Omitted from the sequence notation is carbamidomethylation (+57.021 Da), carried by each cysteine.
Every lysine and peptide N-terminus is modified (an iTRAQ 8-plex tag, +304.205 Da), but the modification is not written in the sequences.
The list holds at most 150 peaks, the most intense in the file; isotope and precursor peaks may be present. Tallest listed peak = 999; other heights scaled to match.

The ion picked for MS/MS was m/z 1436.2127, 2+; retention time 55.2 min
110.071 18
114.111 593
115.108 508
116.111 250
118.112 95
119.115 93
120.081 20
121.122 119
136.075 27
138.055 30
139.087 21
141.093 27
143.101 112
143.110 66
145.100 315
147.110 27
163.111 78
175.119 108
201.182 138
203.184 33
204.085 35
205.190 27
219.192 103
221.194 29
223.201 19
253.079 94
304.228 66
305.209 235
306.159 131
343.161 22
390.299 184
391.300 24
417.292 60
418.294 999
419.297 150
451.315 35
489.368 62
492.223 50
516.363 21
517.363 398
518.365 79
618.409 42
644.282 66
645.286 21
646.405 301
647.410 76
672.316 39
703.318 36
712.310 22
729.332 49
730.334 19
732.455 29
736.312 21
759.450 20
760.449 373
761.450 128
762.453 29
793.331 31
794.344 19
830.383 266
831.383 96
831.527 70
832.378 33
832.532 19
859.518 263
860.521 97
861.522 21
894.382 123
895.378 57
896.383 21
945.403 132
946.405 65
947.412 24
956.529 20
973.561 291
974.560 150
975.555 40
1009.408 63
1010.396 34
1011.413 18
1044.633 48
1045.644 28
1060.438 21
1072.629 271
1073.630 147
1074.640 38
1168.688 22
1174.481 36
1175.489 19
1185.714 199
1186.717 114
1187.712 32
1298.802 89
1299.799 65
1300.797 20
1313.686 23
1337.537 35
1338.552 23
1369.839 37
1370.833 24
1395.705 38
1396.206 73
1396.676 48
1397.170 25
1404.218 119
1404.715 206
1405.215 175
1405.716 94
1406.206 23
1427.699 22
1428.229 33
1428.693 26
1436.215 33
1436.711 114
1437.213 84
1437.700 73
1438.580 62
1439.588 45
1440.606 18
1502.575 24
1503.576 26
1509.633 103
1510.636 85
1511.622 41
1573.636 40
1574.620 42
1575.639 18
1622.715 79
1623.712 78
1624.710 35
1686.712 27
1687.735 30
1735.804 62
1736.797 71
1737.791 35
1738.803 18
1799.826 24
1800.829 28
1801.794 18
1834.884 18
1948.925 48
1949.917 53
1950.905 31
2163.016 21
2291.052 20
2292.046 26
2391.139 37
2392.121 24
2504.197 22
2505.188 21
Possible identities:
1. IVENVNVIIATYNDDTGPM[Oxidation]GEMR	0.99
Mass error: +0.4 ppm
Share of listed intensity explained: 76%
Bond coverage: 17 of 22
Measured neutral mass: 2870.411 Da
Fragment matches:
175.119,y1
306.159,y2
492.223,y4
736.312,y6
793.331,y7
894.382,y8
1009.408,y9
1502.575,y13
1573.636,y14
1686.712,y15
418.294,b1
517.363,b2
646.405,b3
760.449,b4
859.518,b5
973.561,b6
1072.629,b7
1185.714,b8
1298.802,b9
1369.839,b10
672.316,y6-CH4SO
729.332,y7-CH4SO
830.383,y8-CH4SO
945.403,y9-CH4SO
1060.438,y10-CH4SO
1174.481,y11-CH4SO
1337.537,y12-CH4SO
1509.633,y14-CH4SO
1622.715,y15-CH4SO
1735.804,y16-CH4SO
2291.052,y21-CH4SO
956.529,b6-NH3
1168.688,b8-NH3
390.299,a1
489.368,a2
618.409,a3
732.455,a4
831.527,a5
1044.633,a7
1404.218,precursor-CH4SO++
1427.699,precursor-NH3++
1436.215,precursor++
343.161,internal VEN
136.075,immonium Y
114.111,tag reporter
115.108,tag reporter
116.111,tag reporter
118.112,tag reporter
119.115,tag reporter
121.122,tag reporter
391.300,a1 isotope
419.297,b1 isotope
518.365,b2 isotope
647.410,b3 isotope
730.334,y7-CH4SO isotope
761.450,b4 isotope
762.453,b4 2nd isotope
831.383,y8-CH4SO isotope
832.532,a5 isotope
860.521,b5 isotope
861.522,b5 2nd isotope
895.378,y8 isotope
896.383,y8 2nd isotope
946.405,y9-CH4SO isotope
947.412,y9-CH4SO 2nd isotope
974.560,b6 isotope
975.555,b6 2nd isotope
1045.644,a7 isotope
1073.630,b7 isotope
1074.640,b7 2nd isotope
1175.489,y11-CH4SO isotope
1186.717,b8 isotope
1187.712,b8 2nd isotope
1299.799,b9 isotope
1300.797,b9 2nd isotope
1338.552,y12-CH4SO isotope
1370.833,b10 isotope
1404.715,precursor-CH4SO++ isotope
1405.215,precursor-CH4SO++ 2nd isotope
1405.716,precursor-CH4SO++ 3rd isotope
1503.576,y13 isotope
1510.636,y14-CH4SO isotope
1623.712,y15-CH4SO isotope
1624.710,y15-CH4SO 2nd isotope
1736.797,y16-CH4SO isotope
1737.791,y16-CH4SO 2nd isotope
1738.803,y16-CH4SO 3rd isotope
2292.046,y21-CH4SO isotope

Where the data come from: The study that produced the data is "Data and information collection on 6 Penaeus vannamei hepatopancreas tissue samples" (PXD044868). Sample source (organism): Penaeus vannamei. Digestion enzyme: trypsin. The mass spectrometer was Q Exactive HF.